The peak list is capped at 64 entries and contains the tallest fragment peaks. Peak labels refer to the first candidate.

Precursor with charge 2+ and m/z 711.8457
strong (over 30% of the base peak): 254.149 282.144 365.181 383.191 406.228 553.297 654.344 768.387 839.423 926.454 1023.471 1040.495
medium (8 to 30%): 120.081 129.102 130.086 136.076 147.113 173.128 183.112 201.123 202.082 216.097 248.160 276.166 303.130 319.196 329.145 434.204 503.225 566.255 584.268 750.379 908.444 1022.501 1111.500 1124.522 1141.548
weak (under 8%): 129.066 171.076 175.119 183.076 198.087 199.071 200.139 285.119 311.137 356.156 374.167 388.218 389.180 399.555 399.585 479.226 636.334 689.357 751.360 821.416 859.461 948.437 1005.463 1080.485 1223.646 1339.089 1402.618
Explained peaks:
ion	m/z
imm. F	120.081
y1-H2O	129.102
y1-NH3	130.086
y1	147.113
VT-CO internal	173.128
b2	183.076
VT-H2O internal	183.112
TN-H2O internal	198.087
VT internal	201.123
NS internal	202.082
TN internal	216.097
y2	248.160
a3	254.149
b3	282.144
TNS-H2O internal	285.119
TNS internal	303.130
y3	319.196
b4-H2O	365.181
TNSA internal	374.167
b4	383.191
y4-H2O	388.218
y4	406.228
ANTF internal	434.204
b5-H2O	479.226
y5	553.297
b6-H2O	566.255
b6	584.268
y6-H2O	636.334
y6	654.344
y7-H2O	750.379
y7-NH3	751.360
y7	768.387
y8-H2O	821.416
y8	839.423
y9-H2O	908.444
y9	926.454
y10-NH3	1023.471
y10	1040.495
y11-NH3	1124.522
y11	1141.548
Peptide call: (pyro)-QAVTNSANTFSATK (0.99)
Elemental formula: C60H95N17O23 | Precursor error: -1.3 ppm | Matched intensity: 84% | Bond coverage: 12 of 13 | Protein match: Putative heat shock protein 70 (Hsp70) (A0A3Q0KK62) | Residues: 85-98 | Precursor neutral mass: 1421.677 Da

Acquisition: Source species: Schistosoma mansoni. Sample conditions: material: esophageal fragment of adult worm; time: adult, 45 days after mouse infection. The digesting enzyme was trypsin. The instrument was Q Exactive HF.